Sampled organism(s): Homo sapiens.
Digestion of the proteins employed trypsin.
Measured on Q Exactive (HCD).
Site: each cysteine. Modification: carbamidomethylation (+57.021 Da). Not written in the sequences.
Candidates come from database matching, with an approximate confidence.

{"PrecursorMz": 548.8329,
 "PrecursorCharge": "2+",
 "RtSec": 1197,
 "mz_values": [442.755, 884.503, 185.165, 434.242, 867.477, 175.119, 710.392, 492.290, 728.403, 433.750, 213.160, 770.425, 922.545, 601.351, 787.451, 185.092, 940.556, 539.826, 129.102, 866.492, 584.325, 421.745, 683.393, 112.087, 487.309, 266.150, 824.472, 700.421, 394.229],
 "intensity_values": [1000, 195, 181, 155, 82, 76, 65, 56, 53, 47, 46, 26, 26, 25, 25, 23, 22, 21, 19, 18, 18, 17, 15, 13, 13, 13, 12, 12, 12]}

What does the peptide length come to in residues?
10 amino acid residues.

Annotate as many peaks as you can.
y1 +R (175.119) | y4 +GVR (487.309) | y5 +N (601.351) | y6 +V (700.421) | y7 +S (787.451) | y7^2 (394.229) | y8 +P (884.503) | y8^2 (442.755) | y9^2 +V (492.290) | b2 +LV (213.160) | b9 (922.545) | y5-NH3 (584.325) | y6-NH3 (683.393) | y7-NH3 (770.425) | y8-H2O (866.492) | y8-NH3 (867.477) | y8-H2O^2 (433.750) | y8-NH3^2 (434.242) | a2 (185.165) | prec-H2O^2 (539.826) | int PS (185.092) | R-NH3 immonium (112.087)

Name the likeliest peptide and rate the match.
1) LVPSVNGVRR | confident, 99%